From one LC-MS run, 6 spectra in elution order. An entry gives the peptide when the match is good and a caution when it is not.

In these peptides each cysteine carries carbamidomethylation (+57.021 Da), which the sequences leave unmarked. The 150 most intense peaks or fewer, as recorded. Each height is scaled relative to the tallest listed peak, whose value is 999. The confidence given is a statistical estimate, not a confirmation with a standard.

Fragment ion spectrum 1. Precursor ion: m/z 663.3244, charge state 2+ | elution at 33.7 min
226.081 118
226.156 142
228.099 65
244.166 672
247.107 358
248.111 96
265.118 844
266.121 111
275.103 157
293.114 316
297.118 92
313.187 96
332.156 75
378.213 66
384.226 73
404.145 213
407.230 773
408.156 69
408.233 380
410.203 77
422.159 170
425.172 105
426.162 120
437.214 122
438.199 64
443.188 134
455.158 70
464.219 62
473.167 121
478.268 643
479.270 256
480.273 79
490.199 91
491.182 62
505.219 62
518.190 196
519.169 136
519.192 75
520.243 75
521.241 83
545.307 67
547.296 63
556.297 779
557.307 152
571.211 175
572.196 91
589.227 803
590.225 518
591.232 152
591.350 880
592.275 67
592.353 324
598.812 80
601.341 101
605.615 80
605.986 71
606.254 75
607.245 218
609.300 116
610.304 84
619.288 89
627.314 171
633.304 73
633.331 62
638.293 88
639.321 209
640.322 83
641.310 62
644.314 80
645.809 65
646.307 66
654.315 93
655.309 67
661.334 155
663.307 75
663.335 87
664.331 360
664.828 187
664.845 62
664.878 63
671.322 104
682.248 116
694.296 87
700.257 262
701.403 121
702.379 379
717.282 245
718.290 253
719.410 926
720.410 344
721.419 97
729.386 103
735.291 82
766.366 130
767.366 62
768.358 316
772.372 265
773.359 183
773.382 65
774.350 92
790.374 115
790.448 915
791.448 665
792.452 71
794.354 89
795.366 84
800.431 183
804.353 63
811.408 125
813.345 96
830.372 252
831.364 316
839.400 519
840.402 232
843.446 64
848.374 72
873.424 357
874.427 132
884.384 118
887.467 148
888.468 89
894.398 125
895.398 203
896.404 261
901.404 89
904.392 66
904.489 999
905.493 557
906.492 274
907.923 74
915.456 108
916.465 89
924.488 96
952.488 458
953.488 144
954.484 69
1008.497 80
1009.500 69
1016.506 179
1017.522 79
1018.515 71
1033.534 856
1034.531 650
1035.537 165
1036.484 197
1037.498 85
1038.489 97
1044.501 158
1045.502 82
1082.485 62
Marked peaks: y2 +PK (244.166); y3 +Y (407.230); y4 +A (478.268); y5 +I (591.350); y6 +Q (719.410); y7 +A (790.448); y8 +N (904.489); y9 +E (1033.534); b2 +EY (293.114); b3 +E (422.159); b5 +NA (607.245); b6 +Q (735.291); b7 +I (848.374); b9 +AY (1082.485); y2-H2O (226.156); y6-NH3 (702.379); y8-NH3 (887.467); y9-NH3 (1016.506); b2-H2O (275.103); b3-H2O (404.145); b4-H2O (518.190); b4-NH3 (519.169); b5-H2O (589.227); b6-H2O (717.282); b7-H2O (830.372); b7-NH3 (831.364); b8-H2O (901.404); a2 (265.118); prec-H2O 2+ (654.315); int(AQI) (313.187); int(AQIA) (384.226); int(ENAQ) (443.188); a2 iso1 (266.121); y3 iso1 (408.233); y4 iso1 (479.270); y4 iso2 (480.273); b4-H2O iso1 (519.192); y5 iso1 (592.353); y6 iso1 (720.410); y6 iso2 (721.419); y7 iso1 (791.448); y7 iso2 (792.452); y8-NH3 iso1 (888.468); y8 iso1 (905.493); y8 iso2 (906.492); y9 iso1 (1034.531); y9 iso2 (1035.537)
ID: EYENAQIAYPK, 99%
Modifications: none
Explained intensity: 54%

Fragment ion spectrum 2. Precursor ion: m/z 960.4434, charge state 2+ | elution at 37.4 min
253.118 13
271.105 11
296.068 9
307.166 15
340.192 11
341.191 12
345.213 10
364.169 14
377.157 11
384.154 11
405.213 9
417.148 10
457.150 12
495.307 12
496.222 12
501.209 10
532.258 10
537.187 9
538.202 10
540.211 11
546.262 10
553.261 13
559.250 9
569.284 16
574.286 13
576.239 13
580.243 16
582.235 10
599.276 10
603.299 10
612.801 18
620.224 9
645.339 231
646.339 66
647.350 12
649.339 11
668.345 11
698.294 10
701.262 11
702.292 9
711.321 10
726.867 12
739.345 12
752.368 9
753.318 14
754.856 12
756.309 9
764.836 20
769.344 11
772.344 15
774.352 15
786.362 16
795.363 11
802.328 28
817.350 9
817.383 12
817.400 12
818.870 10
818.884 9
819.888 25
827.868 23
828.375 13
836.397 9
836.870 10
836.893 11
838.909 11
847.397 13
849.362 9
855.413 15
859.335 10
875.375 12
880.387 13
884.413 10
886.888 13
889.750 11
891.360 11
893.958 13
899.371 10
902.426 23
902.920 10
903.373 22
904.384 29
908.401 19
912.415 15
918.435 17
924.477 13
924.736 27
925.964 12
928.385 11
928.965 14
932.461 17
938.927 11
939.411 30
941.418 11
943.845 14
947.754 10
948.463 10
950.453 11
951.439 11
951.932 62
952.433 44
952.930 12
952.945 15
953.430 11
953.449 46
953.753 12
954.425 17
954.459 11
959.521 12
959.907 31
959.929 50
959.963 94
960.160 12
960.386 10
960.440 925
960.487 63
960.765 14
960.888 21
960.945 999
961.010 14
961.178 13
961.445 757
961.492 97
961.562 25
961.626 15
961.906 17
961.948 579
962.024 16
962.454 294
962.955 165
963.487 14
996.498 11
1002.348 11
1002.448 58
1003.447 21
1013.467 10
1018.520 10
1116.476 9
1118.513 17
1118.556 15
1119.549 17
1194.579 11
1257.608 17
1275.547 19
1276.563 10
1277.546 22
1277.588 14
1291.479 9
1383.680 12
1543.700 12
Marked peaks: y5 (645.339); y7 +GD (817.383); y8 +T (918.435); y10 +TV (1118.556); y12 +QH (1383.680); y13 +C (1543.700); y13 2+ (772.344); y14 2+ +Q (836.397); b6 (802.328); b7 +T (903.373); b8 +V (1002.448); b11 +TGD (1275.547); y14-NH3 2+ (827.868); prec-H2O 2+ (951.439); prec-NH3 2+ (951.932); prec 2+ (960.440); y5 iso1 (646.339); y14-NH3 2+ iso1 (828.375); y14 2+ iso1 (836.893); prec-NH3 2+ iso1 (952.433); prec-NH3 2+ iso2 (952.930); prec-NH3 2+ iso3 (953.430); b8 iso1 (1003.447); y10 iso1 (1119.549)
ID: TFQCQHTVTGDPIEMR, 90%
Modifications: only the fixed ones
Explained intensity: 26%

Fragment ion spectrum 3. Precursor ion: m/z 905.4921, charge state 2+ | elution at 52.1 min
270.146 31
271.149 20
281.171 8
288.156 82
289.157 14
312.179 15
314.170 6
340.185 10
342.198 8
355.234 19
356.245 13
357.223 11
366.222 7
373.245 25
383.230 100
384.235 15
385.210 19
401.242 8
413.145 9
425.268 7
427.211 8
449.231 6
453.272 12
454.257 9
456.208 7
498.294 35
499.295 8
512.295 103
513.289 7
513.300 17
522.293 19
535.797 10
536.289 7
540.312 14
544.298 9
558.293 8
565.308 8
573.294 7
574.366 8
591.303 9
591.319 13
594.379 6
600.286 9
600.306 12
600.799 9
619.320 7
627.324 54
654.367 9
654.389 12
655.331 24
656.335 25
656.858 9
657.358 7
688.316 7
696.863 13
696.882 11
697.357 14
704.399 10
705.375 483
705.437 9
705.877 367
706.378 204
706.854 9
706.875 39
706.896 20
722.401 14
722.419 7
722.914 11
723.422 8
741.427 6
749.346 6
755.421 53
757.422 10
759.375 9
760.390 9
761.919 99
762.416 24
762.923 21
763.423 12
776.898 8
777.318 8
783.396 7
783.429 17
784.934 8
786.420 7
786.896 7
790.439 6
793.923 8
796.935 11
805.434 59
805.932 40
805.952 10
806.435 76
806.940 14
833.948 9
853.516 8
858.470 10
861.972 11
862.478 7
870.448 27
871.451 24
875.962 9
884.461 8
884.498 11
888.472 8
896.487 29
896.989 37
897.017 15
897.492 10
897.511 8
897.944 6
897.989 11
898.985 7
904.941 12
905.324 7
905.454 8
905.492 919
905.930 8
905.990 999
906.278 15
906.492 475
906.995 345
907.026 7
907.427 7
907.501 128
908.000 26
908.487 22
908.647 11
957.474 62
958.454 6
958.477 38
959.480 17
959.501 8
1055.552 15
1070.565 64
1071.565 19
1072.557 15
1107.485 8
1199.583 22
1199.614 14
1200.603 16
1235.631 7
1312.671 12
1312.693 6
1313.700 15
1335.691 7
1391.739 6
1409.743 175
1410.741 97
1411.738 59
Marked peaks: y2 +HR (312.179); y3 +L (425.268); y4 +S (512.295); y5 +D (627.324); y6 +K (755.421); y7 +D (870.448); y8 +S (957.474); y9 +L (1070.565); y10 +E (1199.614); y10 2+ (600.306); y11 +I (1312.693); y11 2+ (656.858); y12 +P (1409.743); y12 2+ (705.375); y13 2+ +I (761.919); y14 2+ +S (805.434); y15 2+ +I (861.972); b3 +SIS (288.156); b4 +I (401.242); b5 +P (498.294); b8 +IEL (853.516); b10 +SD (1055.552); y10-H2O 2+ (591.303); y12-H2O (1391.739); y12-NH3 2+ (696.863); b3-H2O (270.146); b4-H2O (383.230); b7-H2O (722.401); a4 (373.245); prec-H2O 2+ (896.487); prec-NH3 2+ (896.989); prec 2+ (905.492); int(PIE) (340.185); int(IPIE) (453.272); int(PIELSD) (655.331); b3 iso1 (289.157); b4-H2O iso1 (384.235); b5 iso1 (499.295); y4 iso1 (513.300); y11 2+ iso1 (657.358); y12 2+ iso1 (705.877); y12 2+ iso2 (706.378); y12 2+ iso3 (706.875); y13 2+ iso1 (762.416); y13 2+ iso2 (762.923); y13 2+ iso3 (763.423); y14 2+ iso1 (805.932); y14 2+ iso2 (806.435); y14 2+ iso3 (806.940); y15 2+ iso1 (862.478); y7 iso1 (871.451); prec-NH3 2+ iso1 (897.492); prec-NH3 2+ iso2 (897.989); prec 2+ iso1 (905.990); prec 2+ iso2 (906.492); prec 2+ iso3 (906.995); y8 iso1 (958.477); y8 iso2 (959.480); y9 iso1 (1071.565); y12 iso1 (1410.741); y12 iso2 (1411.738)
ID: SISIPIELSDKDSLHR, 99%
Modifications: none
Explained intensity: 84%

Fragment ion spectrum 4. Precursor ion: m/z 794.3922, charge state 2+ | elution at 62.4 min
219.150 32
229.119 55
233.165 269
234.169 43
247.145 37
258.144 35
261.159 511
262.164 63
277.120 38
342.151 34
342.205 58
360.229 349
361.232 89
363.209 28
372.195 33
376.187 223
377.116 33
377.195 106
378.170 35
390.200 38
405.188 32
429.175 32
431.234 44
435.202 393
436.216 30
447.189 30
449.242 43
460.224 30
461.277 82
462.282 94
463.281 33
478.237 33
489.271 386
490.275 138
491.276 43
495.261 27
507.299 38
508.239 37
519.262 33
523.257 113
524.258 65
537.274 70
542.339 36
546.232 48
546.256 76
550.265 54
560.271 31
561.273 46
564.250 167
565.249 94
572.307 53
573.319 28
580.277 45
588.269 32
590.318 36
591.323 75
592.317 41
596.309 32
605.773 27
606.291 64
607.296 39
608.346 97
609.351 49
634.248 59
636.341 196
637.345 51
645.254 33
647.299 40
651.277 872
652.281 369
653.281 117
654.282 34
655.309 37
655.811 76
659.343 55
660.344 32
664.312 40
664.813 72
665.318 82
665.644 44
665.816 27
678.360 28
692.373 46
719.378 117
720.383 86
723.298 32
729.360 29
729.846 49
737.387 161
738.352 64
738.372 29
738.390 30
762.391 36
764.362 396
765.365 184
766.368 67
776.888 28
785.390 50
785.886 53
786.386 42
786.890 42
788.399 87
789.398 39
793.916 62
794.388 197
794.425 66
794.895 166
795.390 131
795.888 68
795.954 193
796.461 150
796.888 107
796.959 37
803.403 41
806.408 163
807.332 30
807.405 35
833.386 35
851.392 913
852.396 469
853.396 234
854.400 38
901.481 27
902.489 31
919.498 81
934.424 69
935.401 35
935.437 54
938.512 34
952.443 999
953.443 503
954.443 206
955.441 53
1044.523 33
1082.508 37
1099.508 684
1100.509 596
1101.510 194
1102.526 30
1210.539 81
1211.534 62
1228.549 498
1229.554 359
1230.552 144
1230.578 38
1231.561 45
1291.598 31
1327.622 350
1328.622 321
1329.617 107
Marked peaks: y3 +CQK (435.202); y4 +E (564.250); y5 +S (651.277); y6 +I (764.362); y7 +S (851.392); y8 +T (952.443); y9 +F (1099.508); y10 +E (1228.549); y11 +V (1327.622); y11 2+ (664.312); b2 +IF (261.159); b3 +V (360.229); b4 +E (489.271); b5 +F (636.341); b6 +T (737.387); y2-NH3 (258.144); y4-H2O (546.232); y5-NH3 (634.248); y7-H2O (833.386); y8-H2O (934.424); y10-H2O (1210.539); y10-H2O 2+ (605.773); y11-H2O 2+ (655.309); b6-H2O (719.378); b7-H2O (806.408); b8-H2O (919.498); a2 (233.165); a4 (461.277); a5 (608.346); prec-H2O 2+ (785.390); prec 2+ (794.388); int(FV-CO) (219.150); int(VE) (229.119); int(FV) (247.145); int(EF) (277.120); int(FVE) (376.187); int(FTSI) (449.242); int(FVEF) (523.257); a2 iso1 (234.169); b2 iso1 (262.164); b3 iso1 (361.232); b4 iso1 (490.275); b4 iso2 (491.276); int(FVEF) iso1 (524.258); y4 iso1 (565.249); a5 iso1 (609.351); b5 iso1 (637.345); y5 iso1 (652.281); y5 iso2 (653.281); y5 iso3 (654.282); b6-H2O iso1 (720.383); b6 iso1 (738.390); y6 iso1 (765.365); y6 iso2 (766.368); prec-H2O 2+ iso1 (785.886); prec-H2O 2+ iso2 (786.386); prec-H2O 2+ iso3 (786.890); prec 2+ iso1 (794.895); prec 2+ iso2 (795.390); prec 2+ iso3 (795.888); b7-H2O iso1 (807.405); y7 iso1 (852.396); y7 iso2 (853.396); y7 iso3 (854.400); y8 iso1 (953.443); y8 iso2 (954.443); y8 iso3 (955.441); y9 iso1 (1100.509); y9 iso2 (1101.510); y10-H2O iso1 (1211.534); y10 iso1 (1229.554); y10 iso2 (1230.552); y10 iso3 (1231.561); y11 iso1 (1328.622); y11 iso2 (1329.617)
ID: IFVEFTSISECQK, 50%; else IFVEFTSLSECQK, 50%
I/L variants: identical fragment masses.

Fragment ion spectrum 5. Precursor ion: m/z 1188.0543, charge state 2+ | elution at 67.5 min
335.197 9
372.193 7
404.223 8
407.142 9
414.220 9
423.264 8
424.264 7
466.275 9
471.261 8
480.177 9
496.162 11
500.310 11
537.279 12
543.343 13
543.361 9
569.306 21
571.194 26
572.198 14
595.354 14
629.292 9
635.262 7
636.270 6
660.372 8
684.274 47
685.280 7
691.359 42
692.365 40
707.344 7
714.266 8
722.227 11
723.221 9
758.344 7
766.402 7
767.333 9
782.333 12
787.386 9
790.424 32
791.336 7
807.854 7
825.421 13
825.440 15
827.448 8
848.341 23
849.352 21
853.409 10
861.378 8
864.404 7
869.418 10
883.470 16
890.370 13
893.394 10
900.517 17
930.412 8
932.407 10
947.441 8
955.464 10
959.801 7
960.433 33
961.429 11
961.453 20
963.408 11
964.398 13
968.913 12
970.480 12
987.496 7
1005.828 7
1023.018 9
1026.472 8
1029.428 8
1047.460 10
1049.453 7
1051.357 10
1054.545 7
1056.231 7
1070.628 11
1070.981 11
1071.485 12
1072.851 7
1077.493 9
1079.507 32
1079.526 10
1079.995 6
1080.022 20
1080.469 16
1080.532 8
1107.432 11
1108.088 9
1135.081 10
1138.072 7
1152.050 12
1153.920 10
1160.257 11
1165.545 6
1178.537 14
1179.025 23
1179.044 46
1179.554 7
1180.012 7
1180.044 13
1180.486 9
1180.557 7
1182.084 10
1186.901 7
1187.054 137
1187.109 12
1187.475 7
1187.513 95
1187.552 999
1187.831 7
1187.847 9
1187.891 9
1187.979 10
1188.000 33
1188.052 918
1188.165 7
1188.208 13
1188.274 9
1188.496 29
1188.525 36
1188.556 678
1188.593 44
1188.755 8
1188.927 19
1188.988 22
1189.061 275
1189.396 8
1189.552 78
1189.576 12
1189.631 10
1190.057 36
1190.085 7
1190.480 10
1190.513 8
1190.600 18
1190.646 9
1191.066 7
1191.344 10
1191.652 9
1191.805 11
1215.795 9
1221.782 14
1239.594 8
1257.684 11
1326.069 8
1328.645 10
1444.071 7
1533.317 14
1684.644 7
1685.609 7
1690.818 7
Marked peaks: y3 +TSK (335.197); y5 +FI (595.354); y7 +TE (825.440); y12 (1328.645); y19 2+ (1080.022); b5 (571.194); b6 +I (684.274); b8 +YL (960.433); b9 +S (1047.460); b9-H2O (1029.428); prec-H2O 2+ (1179.044); b5 iso1 (572.198); b6 iso1 (685.280); b8 iso1 (961.429); y19 2+ iso1 (1080.532); prec-H2O 2+ iso1 (1179.554)
ID: TDGCHIYLSTSSLDTEFITSK, 90%
Modifications: only the fixed ones
Explained intensity: 6%

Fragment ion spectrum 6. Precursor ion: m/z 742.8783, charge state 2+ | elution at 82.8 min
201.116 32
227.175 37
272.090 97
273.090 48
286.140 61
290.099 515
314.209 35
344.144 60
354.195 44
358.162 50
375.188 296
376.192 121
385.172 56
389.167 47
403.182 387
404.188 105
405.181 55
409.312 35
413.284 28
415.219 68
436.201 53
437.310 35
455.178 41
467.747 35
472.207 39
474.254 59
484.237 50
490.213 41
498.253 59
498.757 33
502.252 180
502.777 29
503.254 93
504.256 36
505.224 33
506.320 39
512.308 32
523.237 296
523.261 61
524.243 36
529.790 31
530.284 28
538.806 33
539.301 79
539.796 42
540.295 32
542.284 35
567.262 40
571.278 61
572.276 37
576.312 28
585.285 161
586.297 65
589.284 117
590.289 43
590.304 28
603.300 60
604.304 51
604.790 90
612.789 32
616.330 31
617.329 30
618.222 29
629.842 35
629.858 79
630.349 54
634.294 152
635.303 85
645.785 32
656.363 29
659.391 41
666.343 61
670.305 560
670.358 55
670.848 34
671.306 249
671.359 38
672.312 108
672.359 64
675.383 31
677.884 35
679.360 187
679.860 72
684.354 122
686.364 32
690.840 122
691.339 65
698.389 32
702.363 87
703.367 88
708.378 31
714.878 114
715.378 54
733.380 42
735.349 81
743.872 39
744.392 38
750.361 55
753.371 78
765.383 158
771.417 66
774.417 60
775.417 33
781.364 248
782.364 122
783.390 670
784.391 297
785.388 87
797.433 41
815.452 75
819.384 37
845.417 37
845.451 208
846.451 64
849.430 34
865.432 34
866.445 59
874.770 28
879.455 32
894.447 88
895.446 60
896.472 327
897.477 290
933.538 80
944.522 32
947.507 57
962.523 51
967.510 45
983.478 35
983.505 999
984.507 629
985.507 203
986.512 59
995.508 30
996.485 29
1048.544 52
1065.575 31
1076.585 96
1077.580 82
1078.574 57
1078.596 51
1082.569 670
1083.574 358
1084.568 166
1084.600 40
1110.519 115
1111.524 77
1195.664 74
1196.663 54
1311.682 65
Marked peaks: y4 (436.201); y5 +S (523.237); y6 +F (670.305); y7 +L (783.390); y8 +L (896.472); y9 +S (983.505); y10 +V (1082.569); y11 +I (1195.664); b3 +SSD (290.099); b4 +I (403.182); b5 +V (502.252); b6 +S (589.284); b7 +L (702.363); b8 +L (815.452); b9 +F (962.523); y5-H2O (505.224); y7-H2O (765.383); y8-NH3 (879.455); b3-H2O (272.090); b4-H2O (385.172); b5-H2O (484.237); b6-H2O (571.278); b7-H2O (684.354); b8-H2O (797.433); a4 (375.188); a5 (474.254); int(LL) (227.175); int(SLL) (314.209); int(SDIV) (415.219); a4 iso1 (376.192); b4 iso1 (404.188); b5 iso1 (503.254); b5 iso2 (504.256); y5 iso1 (524.243); b6-H2O iso1 (572.276); b6 iso1 (590.289); y6 iso1 (671.306); y6 iso2 (672.312); y7 iso1 (784.391); y7 iso2 (785.388); y8 iso1 (897.477); y9 iso1 (984.507); y9 iso2 (985.507); y9 iso3 (986.512); y10 iso1 (1083.574); y10 iso2 (1084.568); y11 iso1 (1196.663)
ID: SSDIVSLLFSSDSK, 99%
Modifications: none
Explained intensity: 61%

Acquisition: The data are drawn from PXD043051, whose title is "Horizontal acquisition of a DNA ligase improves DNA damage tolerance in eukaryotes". organism=Adineta vaga. Conditions of this sample: material: whole animal soluble protein extract. Digestion enzyme: trypsin. Run on timsTOF Pro.